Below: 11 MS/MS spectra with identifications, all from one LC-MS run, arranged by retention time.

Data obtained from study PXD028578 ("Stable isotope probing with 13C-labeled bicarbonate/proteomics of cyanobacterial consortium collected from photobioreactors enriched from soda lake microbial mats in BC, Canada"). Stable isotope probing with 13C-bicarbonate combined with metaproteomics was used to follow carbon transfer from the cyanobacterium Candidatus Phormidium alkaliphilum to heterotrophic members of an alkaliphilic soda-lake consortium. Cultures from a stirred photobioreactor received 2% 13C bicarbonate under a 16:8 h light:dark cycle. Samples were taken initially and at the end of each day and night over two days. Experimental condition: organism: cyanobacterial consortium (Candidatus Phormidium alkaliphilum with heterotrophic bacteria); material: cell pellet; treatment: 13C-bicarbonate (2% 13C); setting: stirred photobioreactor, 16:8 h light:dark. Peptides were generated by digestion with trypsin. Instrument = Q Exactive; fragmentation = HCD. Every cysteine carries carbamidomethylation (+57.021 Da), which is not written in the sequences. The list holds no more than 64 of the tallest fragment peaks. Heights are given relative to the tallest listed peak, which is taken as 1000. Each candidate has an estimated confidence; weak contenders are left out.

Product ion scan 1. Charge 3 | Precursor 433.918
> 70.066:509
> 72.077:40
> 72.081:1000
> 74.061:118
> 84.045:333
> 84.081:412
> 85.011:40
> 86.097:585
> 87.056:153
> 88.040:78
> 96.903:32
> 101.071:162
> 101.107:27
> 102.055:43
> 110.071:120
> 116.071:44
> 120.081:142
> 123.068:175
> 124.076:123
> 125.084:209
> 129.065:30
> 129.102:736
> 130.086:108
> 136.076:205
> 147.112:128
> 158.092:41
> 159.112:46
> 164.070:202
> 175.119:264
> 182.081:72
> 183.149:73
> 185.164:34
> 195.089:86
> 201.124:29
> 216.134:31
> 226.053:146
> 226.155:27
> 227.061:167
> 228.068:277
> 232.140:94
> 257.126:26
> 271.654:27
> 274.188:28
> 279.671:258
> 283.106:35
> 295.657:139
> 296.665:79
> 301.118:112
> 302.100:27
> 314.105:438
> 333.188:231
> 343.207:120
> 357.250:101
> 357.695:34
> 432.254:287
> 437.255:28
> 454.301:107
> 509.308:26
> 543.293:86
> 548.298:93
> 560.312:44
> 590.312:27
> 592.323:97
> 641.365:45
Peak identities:
y1	175.119
y2	232.140
y3	333.188
y4	432.254
y5	560.312
b2	226.155
b6	641.365
y1-NH3	158.092
y5-NH3	543.293
y5-H2O(2+)	271.654
b5-H2O	509.308
a1	101.107
imm. P	70.066
imm. V	72.081
imm. T	74.061
imm. Q-NH3	84.045
imm. K-NH3	84.081
imm. L/I	86.097
imm. N	87.056
imm. Q	101.071
Potential peptides: {"KPLSTNVQVTGR": 0.99}
Elemental formula: C55H98N18O18
Bonds covered: 7 of 11
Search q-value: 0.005
Neutral mass: 1298.732 Da

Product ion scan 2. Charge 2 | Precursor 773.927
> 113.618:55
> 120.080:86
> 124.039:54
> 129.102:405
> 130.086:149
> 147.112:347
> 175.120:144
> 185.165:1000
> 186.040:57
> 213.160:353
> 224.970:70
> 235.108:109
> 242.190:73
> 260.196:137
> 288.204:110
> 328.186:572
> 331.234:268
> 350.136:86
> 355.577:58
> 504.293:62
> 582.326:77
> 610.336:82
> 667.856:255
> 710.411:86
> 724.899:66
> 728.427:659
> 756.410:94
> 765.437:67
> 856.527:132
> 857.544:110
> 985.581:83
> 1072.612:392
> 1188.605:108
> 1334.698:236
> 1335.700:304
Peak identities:
y1	147.112
y2	260.196
y3	331.234
y7	728.427
y8	856.527
y9	985.581
y10	1072.612
y11(2+)	610.336
y12	1334.698
y12(2+)	667.856
b2	213.160
b3	328.186
y1-H2O	129.102
y1-NH3	130.086
y7-H2O	710.411
a2	185.165
FS internal	235.108
DFS internal	350.136
PKGDAL internal	582.326
imm. F	120.080
y12+i	1335.700
Potential peptides: {"VIDFSEKPKGDALK": 0.99}
Elemental formula: C70H115N17O22
Bonds covered: 9 of 13
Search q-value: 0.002
Neutral mass: 1545.839 Da

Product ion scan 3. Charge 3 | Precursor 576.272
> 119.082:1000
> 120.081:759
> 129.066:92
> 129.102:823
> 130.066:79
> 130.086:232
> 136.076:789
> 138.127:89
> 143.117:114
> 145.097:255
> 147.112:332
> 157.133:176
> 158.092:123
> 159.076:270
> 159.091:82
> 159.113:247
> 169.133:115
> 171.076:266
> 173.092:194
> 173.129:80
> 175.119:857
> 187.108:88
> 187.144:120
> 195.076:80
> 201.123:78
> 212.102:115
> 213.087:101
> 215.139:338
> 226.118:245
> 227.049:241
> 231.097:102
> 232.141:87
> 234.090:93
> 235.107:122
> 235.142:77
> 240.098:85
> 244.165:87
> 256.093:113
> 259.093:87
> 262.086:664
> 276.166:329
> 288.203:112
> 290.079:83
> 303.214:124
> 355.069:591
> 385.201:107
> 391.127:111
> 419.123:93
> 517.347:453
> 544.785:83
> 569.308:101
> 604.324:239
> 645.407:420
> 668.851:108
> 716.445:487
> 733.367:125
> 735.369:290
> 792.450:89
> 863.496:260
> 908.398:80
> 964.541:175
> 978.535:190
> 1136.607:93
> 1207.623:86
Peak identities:
y1	147.112
y2	303.214
y4	517.347
y5	645.407
y6	716.445
y7	863.496
y8	978.535
y10	1136.607
y11	1207.623
y11(2+)	604.324
y12(2+)	668.851
y13(2+)	733.367
b2	262.086
b3	391.127
y1-H2O	129.102
y1-NH3	130.086
a2	234.090
CEE internal	419.123
imm. F	120.081
Potential peptides: {"TCEEAGTDFAQTIRK": 0.99}
Elemental formula: C71H115N21O27S
Bonds covered: 11 of 14
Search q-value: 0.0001
Neutral mass: 1725.794 Da

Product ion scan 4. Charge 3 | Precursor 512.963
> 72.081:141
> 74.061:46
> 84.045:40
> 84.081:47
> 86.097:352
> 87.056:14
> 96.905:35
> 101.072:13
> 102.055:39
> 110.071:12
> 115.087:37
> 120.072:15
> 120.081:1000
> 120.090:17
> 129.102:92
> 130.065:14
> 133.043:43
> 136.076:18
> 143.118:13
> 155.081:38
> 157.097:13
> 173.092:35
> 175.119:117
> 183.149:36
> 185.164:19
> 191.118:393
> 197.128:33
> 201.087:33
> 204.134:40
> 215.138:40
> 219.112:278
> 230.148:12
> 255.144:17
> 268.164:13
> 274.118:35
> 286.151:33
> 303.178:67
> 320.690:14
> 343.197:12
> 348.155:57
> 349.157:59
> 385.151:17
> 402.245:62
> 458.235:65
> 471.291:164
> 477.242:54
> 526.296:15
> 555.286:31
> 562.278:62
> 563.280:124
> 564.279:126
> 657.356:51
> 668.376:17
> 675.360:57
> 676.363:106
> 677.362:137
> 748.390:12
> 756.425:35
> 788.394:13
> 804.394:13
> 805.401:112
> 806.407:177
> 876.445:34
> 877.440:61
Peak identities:
y1(2+)	74.061
y2	204.134
y5	471.291
y7	657.356
y8	756.425
b2	230.148
b4	458.235
b5	555.286
b6	668.376
y1-H2O	129.102
imm. V	72.081
imm. E-H2O	84.045
imm. K-NH3	84.081
imm. L/I	86.097
imm. N	87.056
imm. E	102.055
Potential peptides: {"TKNNPILVGEPGIGK": 0.99}
Elemental formula: C68H117N19O21
Bonds covered: 9 of 14
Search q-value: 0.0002
Neutral mass: 1535.867 Da
Further peaks fit a co-eluting peptide: FAELCVQR [z=2] - y1 175.119, b2 219.112, y2 303.178, b3 348.155, y3 402.245, y4 562.278, y5 675.360

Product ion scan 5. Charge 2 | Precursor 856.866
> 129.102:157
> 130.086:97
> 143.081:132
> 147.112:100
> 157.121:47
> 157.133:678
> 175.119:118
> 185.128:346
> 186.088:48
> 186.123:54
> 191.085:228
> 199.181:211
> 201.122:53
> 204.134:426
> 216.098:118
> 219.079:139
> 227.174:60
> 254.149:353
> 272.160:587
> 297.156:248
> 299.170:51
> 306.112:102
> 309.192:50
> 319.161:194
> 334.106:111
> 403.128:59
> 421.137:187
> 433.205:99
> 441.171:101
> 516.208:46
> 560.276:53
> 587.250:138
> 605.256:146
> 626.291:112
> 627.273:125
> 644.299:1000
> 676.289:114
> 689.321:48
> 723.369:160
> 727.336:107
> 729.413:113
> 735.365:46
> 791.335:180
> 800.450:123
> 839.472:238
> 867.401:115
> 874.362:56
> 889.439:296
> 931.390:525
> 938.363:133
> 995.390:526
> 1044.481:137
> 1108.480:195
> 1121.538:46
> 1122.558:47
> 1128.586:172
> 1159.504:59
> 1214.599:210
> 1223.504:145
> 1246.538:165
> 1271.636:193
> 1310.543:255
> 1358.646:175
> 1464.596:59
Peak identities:
y1	147.112
y2	204.134
y3	319.161
y4	433.205
y6	644.299
y7	791.335
y8	938.363
y9	995.390
y10	1108.480
y11	1223.504
y12	1310.543
b2	185.128
b3	272.160
b6	605.256
y1-H2O	129.102
y1-NH3	130.086
y2-H2O	186.123
y6-H2O	626.291
y6-NH3	627.273
y7-CH4SO	727.336
y9-CH4SO	931.390
y10-CH4SO	1044.481
y11-CH4SO	1159.504
y12-CH4SO	1246.538
b3-H2O	254.149
b6-H2O	587.250
a2	157.133
SM-CO internal	191.085
IS internal	201.122
SM internal	219.079
SMS internal	306.112
MSD internal	334.106
SMSD internal	421.137
PNND internal	441.171
Potential peptides: {"AISMSDLGM[Oxidation]M[Oxidation]PNNDGK": 0.99}
Elemental formula: C67H113N19O27S3
Bonds covered: 13 of 15
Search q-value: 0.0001
Neutral mass: 1711.717 Da
Further peaks fit a co-eluting peptide: LIQSGPEVTVEAGEQR [z=2] - y1 175.119, b2 227.174, y5 560.276, y6 689.321, y8 889.439, y11 1214.599, y13 1358.646

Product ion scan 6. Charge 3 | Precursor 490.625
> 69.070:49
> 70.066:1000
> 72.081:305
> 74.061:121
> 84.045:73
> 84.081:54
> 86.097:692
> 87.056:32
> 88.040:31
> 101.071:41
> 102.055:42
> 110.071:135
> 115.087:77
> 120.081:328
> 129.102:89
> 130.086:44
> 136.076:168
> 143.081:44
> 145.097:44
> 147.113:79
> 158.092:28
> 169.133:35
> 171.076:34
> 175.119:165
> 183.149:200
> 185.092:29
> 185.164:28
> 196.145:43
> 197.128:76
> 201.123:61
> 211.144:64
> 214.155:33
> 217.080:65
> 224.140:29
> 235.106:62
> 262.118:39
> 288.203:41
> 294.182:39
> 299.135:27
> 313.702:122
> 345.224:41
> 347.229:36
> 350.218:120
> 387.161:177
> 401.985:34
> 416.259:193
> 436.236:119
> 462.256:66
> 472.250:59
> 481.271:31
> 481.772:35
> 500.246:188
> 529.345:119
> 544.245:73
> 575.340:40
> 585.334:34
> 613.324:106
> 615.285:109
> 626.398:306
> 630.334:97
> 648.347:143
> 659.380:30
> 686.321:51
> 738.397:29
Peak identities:
y1	175.119
y2	288.203
y3	345.224
y4	416.259
y5	529.345
y6	626.398
y6(2+)	313.702
b3	350.218
b4(2+)	224.140
b6	648.347
y1-NH3	158.092
b6-H2O	630.334
b9-H2O(2+)	462.256
a2	185.164
PV-CO internal	169.133
PL-CO internal	183.149
SP internal	185.092
PV internal	197.128
PL internal	211.144
PVP internal	294.182
PNS internal	299.135
imm. P	70.066
imm. V	72.081
imm. L/I	86.097
imm. N	87.056
imm. H	110.071
Potential peptides: {"VLHPNSPVPLAGLR": 0.99}
Elemental formula: C67H112N20O17
Bonds covered: 9 of 13
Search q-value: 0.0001
Neutral mass: 1468.853 Da

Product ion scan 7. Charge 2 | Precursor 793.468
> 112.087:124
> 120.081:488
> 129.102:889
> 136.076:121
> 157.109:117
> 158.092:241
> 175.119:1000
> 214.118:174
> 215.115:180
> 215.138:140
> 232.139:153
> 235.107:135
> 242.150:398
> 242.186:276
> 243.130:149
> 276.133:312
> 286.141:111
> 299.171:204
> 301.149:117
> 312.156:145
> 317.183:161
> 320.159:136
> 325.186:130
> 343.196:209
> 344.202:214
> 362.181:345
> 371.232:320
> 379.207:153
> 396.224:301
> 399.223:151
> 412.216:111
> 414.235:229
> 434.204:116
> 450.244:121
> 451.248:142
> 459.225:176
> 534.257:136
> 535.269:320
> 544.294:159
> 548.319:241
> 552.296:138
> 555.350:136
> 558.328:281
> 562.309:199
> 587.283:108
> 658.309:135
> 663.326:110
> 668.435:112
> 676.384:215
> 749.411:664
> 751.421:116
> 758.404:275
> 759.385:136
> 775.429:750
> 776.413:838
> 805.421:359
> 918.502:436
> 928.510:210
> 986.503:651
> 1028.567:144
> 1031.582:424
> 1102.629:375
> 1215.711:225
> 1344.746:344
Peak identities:
y1	175.119
y4	548.319
y5	676.384
y6	805.421
y7	918.502
y8	1031.582
y9	1102.629
y10	1215.711
y11	1344.746
b2	242.186
b3	371.232
b5	555.350
b6	668.435
y1-H2O	157.109
y1-NH3	158.092
y7-NH3(2+)	451.248
imm. R-NH3	112.087
imm. Y	136.076
Potential peptides: {"LKELALLEQPYIR": 0.98}
Elemental formula: C74H124N18O20
Bonds covered: 9 of 12
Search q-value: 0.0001
Neutral mass: 1584.921 Da

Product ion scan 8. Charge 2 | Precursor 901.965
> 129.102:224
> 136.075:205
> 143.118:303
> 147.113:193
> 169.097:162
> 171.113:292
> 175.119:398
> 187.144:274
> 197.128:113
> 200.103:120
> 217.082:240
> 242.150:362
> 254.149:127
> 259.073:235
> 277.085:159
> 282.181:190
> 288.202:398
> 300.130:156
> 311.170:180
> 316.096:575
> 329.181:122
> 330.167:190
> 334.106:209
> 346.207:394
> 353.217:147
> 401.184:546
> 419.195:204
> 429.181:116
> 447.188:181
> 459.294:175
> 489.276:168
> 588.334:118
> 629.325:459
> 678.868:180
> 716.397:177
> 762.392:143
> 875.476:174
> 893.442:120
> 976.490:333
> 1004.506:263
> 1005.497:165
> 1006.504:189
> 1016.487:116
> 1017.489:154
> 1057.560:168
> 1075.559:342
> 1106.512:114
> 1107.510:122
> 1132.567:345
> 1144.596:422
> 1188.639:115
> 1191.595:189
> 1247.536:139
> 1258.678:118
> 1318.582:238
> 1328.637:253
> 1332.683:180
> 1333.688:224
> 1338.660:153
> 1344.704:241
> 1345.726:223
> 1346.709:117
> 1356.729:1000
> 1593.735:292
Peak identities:
y1	147.113
y10	976.490
y11	1075.559
y12	1188.639
y14	1356.729
y14(2+)	678.868
b2	277.085
b3	334.106
b4	447.188
y1-H2O	129.102
b2-H2O	259.073
b3-H2O	316.096
b4-H2O	429.181
a4	419.195
parent-NH3(2+)	893.442
IPA internal	282.181
ATGV internal	329.181
Potential peptides: {"EM[Oxidation]GIPAIVGCGNATGVLK": 0.90}
Elemental formula: C76H131N21O25S2
Bonds covered: 7 of 17
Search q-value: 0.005
Neutral mass: 1801.915 Da

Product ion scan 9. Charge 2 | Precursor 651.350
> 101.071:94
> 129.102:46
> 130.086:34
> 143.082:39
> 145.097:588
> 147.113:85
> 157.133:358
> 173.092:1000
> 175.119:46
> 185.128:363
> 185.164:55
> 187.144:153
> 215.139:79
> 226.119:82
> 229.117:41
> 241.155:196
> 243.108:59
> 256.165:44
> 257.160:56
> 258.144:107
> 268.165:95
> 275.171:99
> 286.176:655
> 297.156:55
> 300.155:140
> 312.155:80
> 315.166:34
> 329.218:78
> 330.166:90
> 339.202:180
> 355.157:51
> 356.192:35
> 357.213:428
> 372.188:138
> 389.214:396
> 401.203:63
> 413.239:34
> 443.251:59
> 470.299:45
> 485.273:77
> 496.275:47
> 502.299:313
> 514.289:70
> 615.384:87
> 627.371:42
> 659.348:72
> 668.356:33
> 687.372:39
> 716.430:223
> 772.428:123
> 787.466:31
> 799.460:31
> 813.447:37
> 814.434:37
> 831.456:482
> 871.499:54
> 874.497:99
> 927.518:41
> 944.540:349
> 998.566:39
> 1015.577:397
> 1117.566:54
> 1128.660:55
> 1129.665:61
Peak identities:
y1	175.119
y5	659.348
y6	772.428
y7	871.499
y9	1117.566
b2	185.128
b3	300.155
a2	157.133
imm. Q	101.071
Potential peptides: {"ALDMVLNQIER": 0.90}
Elemental formula: C55H96N16O18S
Bonds covered: 6 of 10
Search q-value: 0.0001
Neutral mass: 1300.685 Da

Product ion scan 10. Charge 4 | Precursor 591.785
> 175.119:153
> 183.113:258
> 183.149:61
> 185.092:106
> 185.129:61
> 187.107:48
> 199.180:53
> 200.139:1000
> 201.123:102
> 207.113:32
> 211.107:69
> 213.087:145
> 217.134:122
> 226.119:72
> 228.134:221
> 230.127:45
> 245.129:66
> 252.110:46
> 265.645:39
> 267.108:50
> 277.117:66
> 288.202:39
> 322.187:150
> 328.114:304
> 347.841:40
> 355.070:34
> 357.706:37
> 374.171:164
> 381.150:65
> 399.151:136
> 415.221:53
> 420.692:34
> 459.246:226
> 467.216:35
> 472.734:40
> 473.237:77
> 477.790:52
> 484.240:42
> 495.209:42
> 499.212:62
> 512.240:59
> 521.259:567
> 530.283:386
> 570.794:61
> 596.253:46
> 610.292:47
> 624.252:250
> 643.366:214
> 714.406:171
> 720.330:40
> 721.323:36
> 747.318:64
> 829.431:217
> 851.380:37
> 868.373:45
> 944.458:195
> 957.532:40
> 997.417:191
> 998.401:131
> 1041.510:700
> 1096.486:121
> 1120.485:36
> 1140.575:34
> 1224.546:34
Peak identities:
y1	175.119
y2	322.187
y3	459.246
y3(2+)	230.127
y4	530.283
y4(2+)	265.645
y5	643.366
y6	714.406
y6(2+)	357.706
y7	829.431
y7(2+)	415.221
b2	228.134
b2-NH3	211.107
a2	200.139
PFE internal	374.171
PFEV internal	473.237
GWNH internal	495.209
Potential peptides: {"NLGWNHDPFEVPEDALAHFR": 0.90}
Elemental formula: C108H150N30O31
Bonds covered: 8 of 19
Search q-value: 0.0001
Neutral mass: 2363.111 Da

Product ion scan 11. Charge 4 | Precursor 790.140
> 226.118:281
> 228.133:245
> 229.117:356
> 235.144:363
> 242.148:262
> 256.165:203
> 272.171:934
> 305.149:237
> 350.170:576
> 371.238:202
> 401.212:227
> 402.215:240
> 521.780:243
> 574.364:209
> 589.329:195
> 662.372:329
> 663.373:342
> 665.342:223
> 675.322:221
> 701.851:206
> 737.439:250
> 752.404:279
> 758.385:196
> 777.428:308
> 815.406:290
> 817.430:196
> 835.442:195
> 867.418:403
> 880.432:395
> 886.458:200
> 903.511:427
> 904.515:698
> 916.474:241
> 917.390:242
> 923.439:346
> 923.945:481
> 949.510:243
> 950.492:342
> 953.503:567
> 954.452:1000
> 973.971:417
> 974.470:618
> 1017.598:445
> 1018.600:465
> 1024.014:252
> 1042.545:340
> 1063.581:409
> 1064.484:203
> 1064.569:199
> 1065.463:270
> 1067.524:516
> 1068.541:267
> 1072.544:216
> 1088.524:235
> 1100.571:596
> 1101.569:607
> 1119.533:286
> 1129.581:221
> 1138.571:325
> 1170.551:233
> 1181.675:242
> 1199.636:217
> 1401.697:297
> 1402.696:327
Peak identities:
y5	574.364
y8	953.503
y9	1100.571
y10	1199.636
y12	1401.697
y14(2+)	815.406
y16(2+)	923.439
y17(2+)	973.971
b3	350.170
y16(2+)+i	923.945
y17(2+)+i	974.470
y9+i	1101.569
y12+i	1402.696
Potential peptides: {"SVYVGNLSYEVTSEDLSDVFSEYGTIKR": 0.90}
Elemental formula: C140H213N33O50
Bonds covered: 9 of 27
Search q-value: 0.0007
Neutral mass: 3156.531 Da